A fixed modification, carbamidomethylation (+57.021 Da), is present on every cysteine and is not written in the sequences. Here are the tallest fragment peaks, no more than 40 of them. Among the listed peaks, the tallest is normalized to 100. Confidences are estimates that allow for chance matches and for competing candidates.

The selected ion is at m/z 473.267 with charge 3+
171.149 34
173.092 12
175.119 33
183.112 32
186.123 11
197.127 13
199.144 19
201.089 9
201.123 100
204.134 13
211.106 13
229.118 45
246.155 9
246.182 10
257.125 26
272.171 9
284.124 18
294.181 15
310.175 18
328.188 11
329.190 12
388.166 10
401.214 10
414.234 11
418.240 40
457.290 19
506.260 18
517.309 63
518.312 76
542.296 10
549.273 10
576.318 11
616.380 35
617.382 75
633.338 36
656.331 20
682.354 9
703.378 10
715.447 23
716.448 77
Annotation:
457.290: y(4)
576.318: b(5)
197.127: a(2)
Call: [Gln->pyro-Glu]-QILHTTANVGRPK (toss-up)
Measured neutral mass: 1416.779 Da
Likely also present: EVVVVSGVR [z=2] - y(1) 175.119, b(2) 229.118, b(3) 328.188, y(4) 418.240, y(5) 517.309, y(6) 616.380, y(7) 715.447

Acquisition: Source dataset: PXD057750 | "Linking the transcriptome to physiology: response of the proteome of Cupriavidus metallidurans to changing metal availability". Origin (species): Cupriavidus metallidurans CH34. Peptides were produced with trypsin as the protease. The spectra come from Orbitrap Exploris 480, and fragmentation was by HCD.